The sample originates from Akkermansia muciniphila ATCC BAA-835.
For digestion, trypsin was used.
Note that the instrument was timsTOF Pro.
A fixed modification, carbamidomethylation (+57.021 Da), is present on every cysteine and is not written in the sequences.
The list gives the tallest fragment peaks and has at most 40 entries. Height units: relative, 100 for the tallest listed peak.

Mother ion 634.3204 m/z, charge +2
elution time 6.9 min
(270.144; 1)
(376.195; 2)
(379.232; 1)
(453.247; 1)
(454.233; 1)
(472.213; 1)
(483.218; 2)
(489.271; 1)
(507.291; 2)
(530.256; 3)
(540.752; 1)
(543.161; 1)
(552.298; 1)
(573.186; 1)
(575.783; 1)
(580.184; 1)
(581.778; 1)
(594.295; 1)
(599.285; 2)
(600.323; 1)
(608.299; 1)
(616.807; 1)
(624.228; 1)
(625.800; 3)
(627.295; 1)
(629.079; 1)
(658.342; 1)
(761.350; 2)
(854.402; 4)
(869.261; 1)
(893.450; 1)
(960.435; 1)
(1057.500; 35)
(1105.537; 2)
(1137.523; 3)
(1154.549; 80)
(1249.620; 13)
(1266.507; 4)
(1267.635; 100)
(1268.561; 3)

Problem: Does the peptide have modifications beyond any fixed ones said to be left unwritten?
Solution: No, nothing to report.

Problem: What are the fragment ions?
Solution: {"1267.635": "parent", "1154.549": "y11", "1057.500": "y10", "1137.523": "y11-NH3", "761.350": "y7", "376.195": "y4", "507.291": "b5", "379.232": "b4", "472.213": "y9-NH3²⁺"}

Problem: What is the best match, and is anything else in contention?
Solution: IPPAQQQESGGR
How sure: 99%
Other possibilities: none

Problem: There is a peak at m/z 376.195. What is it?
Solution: The peak at m/z 376.195 comes from y4, that is, the last 4 residues (SGGR), charge 1+.

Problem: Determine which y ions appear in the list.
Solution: y4, y7, y10 and y11.

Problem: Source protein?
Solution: ErfK/YbiS/YcfS/YnhG family protein (Amuc_0820, B2UQB8), residues 230 to 241.

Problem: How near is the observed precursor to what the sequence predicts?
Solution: The theoretical m/z is 634.3231, which gives an error of -4.3 ppm.